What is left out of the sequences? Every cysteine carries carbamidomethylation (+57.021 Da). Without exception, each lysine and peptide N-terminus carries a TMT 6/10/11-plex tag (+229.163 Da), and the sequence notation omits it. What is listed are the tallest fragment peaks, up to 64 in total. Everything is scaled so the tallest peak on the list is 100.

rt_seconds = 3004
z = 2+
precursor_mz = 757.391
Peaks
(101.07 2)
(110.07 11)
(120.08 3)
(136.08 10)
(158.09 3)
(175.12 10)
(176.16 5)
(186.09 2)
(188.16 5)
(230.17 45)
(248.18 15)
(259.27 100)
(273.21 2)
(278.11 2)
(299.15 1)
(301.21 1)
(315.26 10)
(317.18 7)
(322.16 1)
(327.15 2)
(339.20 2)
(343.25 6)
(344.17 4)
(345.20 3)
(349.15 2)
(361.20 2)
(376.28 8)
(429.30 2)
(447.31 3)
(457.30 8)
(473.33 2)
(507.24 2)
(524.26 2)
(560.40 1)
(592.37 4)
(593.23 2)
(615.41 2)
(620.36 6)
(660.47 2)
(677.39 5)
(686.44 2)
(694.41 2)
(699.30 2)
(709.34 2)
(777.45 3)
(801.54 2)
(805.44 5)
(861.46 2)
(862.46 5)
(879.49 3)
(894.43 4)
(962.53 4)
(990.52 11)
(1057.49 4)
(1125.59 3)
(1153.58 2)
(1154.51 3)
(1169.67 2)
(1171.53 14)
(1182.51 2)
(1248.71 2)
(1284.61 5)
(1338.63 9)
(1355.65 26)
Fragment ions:
* 175.12 = y1 +R
* 361.20 = y2 +W
* 524.26 = y3 +Y
* 709.34 = y5 +GQ
* 894.43 = y7 +GQ
* 1057.49 = y8 +Y
* 1171.53 = y9 +N
* 343.25 = b1 +I
* 457.30 = b2 +N
* 620.36 = b3 +Y
* 677.39 = b4 +G
* 805.44 = b5 +Q
* 862.46 = b6 +G
* 990.52 = b7 +Q
* 1153.58 = b8 +Y
* 158.09 = y1-NH3
* 344.17 = y2-NH3
* 507.24 = y3-NH3
* 1154.51 = y9-NH3
* 315.26 = a1
* 429.30 = a2
* 592.37 = a3
* 777.45 = a5
* 962.53 = a7
* 1125.59 = a8
* 349.15 = int(YGQ)
* 101.07 = Q immonium
* 136.08 = Y immonium
* 230.17 = cleaved tag
Leading candidate: INYGQGQYWR (confidence 0.99)
PTMs: only the fixed ones
Stretches of unproven order: none

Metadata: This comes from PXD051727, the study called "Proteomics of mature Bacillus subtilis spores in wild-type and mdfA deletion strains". The sample was prepared from Bacillus subtilis PY79. Recorded for this sample: strain: PY79; material: mature spores; extract: high pH reversed-phase peptide fraction; fraction: 4. The proteins underwent trypsin digestion. Instrument: Orbitrap Fusion.